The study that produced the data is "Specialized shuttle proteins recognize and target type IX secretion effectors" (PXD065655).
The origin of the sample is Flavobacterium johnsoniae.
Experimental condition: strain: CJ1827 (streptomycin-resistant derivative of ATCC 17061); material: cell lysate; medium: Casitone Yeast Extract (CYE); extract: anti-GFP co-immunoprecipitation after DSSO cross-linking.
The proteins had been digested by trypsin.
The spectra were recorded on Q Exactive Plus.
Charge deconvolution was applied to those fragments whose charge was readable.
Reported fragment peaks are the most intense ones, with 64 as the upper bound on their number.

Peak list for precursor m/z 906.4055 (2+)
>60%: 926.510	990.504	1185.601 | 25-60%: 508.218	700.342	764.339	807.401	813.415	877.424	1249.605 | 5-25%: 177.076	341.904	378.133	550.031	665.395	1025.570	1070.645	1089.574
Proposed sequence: FDDNAC(+57.02)VLLNAAGEM(+15.99)R 90%
Modifications: carbamidomethylation on C6 and oxidation on M15
Chemical formula: C74H118N22O27S2
Theoretical neutral mass: 1810.7978 Da
Precursor error: -0.8 ppm
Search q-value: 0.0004
Protein match: Large ribosomal subunit protein uL14 (rplN, A5FMZ0)
Position in protein: 79-94
Fragment annotation:
b3	378.13
y4	508.22
y7-CH4SO	700.34
y7	764.34
y8	877.42
y9-CH4SO	926.51
y9	990.50
y10-CH4SO	1025.57
y10	1089.57
y11-CH4SO	1185.60
y11	1249.61